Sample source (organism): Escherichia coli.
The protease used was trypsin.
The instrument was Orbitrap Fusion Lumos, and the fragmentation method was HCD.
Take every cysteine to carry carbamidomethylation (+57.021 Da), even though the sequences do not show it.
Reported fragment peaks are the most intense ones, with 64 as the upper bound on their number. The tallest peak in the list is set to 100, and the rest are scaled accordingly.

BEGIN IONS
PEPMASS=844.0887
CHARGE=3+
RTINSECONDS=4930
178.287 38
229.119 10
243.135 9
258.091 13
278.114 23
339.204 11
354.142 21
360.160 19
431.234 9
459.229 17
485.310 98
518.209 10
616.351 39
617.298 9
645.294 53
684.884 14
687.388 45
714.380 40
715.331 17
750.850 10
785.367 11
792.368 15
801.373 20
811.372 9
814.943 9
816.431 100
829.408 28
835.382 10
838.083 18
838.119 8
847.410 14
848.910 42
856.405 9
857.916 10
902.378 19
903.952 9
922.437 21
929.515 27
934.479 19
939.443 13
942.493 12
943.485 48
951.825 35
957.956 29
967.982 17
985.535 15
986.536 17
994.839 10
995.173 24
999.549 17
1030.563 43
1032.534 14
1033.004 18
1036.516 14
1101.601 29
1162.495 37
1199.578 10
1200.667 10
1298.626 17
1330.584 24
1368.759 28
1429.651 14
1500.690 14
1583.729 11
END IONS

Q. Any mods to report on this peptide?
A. The answer is no.

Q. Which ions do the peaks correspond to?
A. 816.431 y7 | 485.310 y4 | 645.294 b6 | 943.485 y17^2 | 687.388 y6 | 1030.563 y9 | 616.351 y5 | 1162.495 b10 | 1101.601 y10 | 1368.759 y13 | 929.515 y8 | 1330.584 b12 | 934.479 y17-H2O^2 | 360.160 b3 | 902.378 b8 | 838.083 prec-H2O^3 | 459.229 b4 | 684.884 y13^2 | 1036.516 y19^2 | 1500.690 b14 | 1429.651 b13 | 258.091 internal PC | 1583.729 b15-H2O | 339.204 internal PQL | 518.209 internal PCPY | 229.119 b2 | 1200.667 y11 | 431.234 a4 | 814.943 y15^2 | 617.298 a6 | 243.135 internal LE

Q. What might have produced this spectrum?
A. LDMVGEPCPYPAVATLEAMPQLK
Assignment confidence: high

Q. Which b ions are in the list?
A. b2, b3, b4, b6, b8, b10, b12, b13 and b14.

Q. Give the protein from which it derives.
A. Putative sulfur carrier protein YedF (yedF, P0AA33), residues 10 to 32.